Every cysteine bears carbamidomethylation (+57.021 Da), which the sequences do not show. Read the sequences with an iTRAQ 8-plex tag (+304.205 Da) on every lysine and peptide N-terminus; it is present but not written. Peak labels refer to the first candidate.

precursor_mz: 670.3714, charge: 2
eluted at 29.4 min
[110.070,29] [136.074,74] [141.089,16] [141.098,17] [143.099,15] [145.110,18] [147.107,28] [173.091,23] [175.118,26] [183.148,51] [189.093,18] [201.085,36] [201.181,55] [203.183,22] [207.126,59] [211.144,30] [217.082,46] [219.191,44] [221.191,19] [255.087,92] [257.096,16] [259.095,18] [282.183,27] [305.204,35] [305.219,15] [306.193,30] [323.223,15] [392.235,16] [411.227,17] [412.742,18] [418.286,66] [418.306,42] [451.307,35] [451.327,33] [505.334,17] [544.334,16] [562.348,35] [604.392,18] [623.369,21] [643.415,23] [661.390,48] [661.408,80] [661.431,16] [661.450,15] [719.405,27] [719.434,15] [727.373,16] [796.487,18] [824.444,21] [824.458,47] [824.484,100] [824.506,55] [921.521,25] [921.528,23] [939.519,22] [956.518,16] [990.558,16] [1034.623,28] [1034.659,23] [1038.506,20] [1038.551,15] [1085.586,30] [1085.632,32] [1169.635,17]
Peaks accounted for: 562.348 b3; 661.408 b4; 824.484 b5; 921.528 b6; 1034.623 b7; 217.082 y2-H2O; 544.334 b3-H2O; 643.415 b4-H2O; 796.487 a5; 136.074 immonium Y
Peptide call: IGSVYPIAES, probability 0.95
Formula: C54[13C]7H98N13[15N]O19
Monoisotopic mass: 1338.7338 Da
Matched intensity: 23%
Bond coverage: 5 of 9
Observed mass: 1338.728 Da
Residues whose order the peaks leave open: I1-S3, A8-S10

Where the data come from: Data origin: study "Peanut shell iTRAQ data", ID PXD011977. The analysed material came from Arachis hypogaea. Sample conditions: run type: fraction series; material: shell; extract: high-pH reversed-phase peptide fraction; itraq channels: mixed treatment conditions. The digesting enzyme was trypsin. The mass spectrometer used for acquisition was TripleTOF 5600.